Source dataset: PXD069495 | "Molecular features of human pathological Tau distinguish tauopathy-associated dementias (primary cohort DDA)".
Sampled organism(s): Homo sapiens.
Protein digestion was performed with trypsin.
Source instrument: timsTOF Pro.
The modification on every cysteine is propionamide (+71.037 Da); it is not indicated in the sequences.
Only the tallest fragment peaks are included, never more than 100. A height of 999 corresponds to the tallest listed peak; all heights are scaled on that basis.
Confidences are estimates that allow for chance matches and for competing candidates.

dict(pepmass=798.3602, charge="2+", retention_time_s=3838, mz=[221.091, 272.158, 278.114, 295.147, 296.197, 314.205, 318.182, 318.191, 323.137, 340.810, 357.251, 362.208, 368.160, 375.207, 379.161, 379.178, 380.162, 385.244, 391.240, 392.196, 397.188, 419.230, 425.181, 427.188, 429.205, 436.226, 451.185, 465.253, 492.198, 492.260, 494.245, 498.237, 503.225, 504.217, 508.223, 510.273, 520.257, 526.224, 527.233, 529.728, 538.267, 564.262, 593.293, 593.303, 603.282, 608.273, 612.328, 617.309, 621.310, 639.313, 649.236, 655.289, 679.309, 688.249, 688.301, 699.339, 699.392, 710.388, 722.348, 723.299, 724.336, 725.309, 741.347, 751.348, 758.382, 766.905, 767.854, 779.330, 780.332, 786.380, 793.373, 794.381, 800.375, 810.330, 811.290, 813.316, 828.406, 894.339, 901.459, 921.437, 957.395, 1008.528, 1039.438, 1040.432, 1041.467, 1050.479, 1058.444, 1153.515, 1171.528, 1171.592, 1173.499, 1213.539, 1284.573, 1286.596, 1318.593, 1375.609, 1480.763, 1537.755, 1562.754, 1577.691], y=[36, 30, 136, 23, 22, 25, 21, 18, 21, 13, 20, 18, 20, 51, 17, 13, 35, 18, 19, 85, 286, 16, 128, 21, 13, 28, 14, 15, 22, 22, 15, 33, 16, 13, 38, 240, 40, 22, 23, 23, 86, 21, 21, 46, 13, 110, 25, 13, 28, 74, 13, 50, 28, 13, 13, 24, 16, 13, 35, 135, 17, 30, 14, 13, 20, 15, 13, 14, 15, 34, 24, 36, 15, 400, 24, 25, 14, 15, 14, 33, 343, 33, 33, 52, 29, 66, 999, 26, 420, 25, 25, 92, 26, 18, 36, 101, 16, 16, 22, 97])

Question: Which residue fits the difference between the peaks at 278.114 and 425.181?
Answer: That is a gap of 147.067, so it matches phenylalanine (F) (residue mass 147.068).

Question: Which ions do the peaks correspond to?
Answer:
y3 +CAK: 392.20
y5 +SE: 608.27
y6 +D: 723.30
y7 +S: 810.33
y8 +F: 957.40
y9 +T: 1058.44
y9(2+): 529.73
y10 +I: 1171.53
y11 +F: 1318.59
y12 +G: 1375.61
b2 +GY: 221.09
b3 +G: 278.11
b4 +F: 425.18
b5 +I: 538.27
b6 +T: 639.31
b7 +F: 786.38
y4-H2O: 503.23
y4-NH3: 504.22
y9-H2O: 1040.43
y10-H2O: 1153.52
y12-H2O(2+): 679.31
b5-H2O: 520.26
b6-H2O: 621.31
a4: 397.19
a5: 510.27
a7: 758.38
internal GFI: 318.18
internal FIT: 362.21
internal YGF: 368.16
internal GFIT: 419.23
internal TFSD: 451.19

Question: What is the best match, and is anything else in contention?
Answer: GYGFITFSDSECAK, 99%

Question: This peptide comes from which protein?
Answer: RNA-binding protein 39 (RBM39, Q14498), residues 292 to 305.

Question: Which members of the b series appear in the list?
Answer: b2, b3, b4, b5, b6 and b7.

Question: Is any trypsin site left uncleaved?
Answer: Count: 0.